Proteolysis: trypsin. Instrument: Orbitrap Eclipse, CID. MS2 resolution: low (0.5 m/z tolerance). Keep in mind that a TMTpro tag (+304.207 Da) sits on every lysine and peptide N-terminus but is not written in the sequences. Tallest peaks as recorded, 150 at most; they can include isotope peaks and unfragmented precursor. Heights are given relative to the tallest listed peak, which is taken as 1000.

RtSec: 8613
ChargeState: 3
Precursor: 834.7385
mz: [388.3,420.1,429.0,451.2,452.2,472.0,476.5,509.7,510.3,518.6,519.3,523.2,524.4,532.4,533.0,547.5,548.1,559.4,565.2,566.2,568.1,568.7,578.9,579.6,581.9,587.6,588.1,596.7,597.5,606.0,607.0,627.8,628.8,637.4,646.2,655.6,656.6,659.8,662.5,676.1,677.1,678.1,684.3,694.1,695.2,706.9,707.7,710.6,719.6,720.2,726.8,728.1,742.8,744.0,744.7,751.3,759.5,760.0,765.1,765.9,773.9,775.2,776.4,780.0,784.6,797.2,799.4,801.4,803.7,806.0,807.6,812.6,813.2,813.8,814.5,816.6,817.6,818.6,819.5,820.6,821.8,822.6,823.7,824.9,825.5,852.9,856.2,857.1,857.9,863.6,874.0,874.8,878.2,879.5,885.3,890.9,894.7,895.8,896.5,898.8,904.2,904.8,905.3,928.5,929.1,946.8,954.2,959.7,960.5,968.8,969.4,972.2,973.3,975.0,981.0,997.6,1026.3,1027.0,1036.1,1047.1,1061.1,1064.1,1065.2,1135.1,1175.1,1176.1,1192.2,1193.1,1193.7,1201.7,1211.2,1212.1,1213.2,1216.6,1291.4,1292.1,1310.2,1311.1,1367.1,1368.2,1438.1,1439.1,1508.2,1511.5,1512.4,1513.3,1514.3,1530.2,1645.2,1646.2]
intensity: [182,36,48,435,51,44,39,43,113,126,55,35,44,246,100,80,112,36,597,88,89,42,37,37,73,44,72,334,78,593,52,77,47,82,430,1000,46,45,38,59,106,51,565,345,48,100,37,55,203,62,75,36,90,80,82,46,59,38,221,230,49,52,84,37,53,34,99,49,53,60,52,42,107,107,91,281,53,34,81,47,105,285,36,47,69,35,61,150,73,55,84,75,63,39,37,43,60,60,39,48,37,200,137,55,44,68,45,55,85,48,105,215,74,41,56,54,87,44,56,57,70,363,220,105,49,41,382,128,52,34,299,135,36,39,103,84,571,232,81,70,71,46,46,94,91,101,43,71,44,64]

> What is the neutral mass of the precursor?
By the relation M = (m/z − 1.00728) × 3, M is 2501.194 Da.

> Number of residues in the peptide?
16 residues.

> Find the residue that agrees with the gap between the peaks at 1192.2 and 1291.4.
Gap of 99.2 observed, consistent with residue mass 99.1 for valine (V).

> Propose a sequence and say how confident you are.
{"DGTENGWFVGYDYENK": "99%"}

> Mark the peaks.
451.2: y1, 565.2: y2, 694.1: y3, 857.1: y4, 972.2: y5, 1135.1: y6, 568.1: y6^2+, 1192.2: y7, 596.7: y7^2+, 1291.4: y8, 646.2: y8^2+, 719.6: y9^2+, 813.2: y10^2+, 706.9: b4, 878.2: b6, 1064.1: b7, 1211.2: b8, 606.0: b8^2+, 1310.2: b9, 655.6: b9^2+, 684.3: b10^2+, 765.9: b11^2+, 904.8: b13^2+, 969.4: b14^2+, 1026.3: b15^2+, 548.1: y2-17, 677.1: y3-17, 452.2: y1 iso1, 566.2: y2 iso1, 678.1: y3-17 iso1, 695.2: y3 iso1, 857.9: y4 iso1, 973.3: y5 iso1, 1065.2: b7 iso1, 1193.1: y7 iso1, 1212.1: b8 iso1, 1311.1: b9 iso1

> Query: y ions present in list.
y1, y2, y3, y4, y5, y6, y7, y8, y9 and y10.

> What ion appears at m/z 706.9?
Identity of m/z 706.9: b4 - the first 4 residues (DGTE), charge 1+.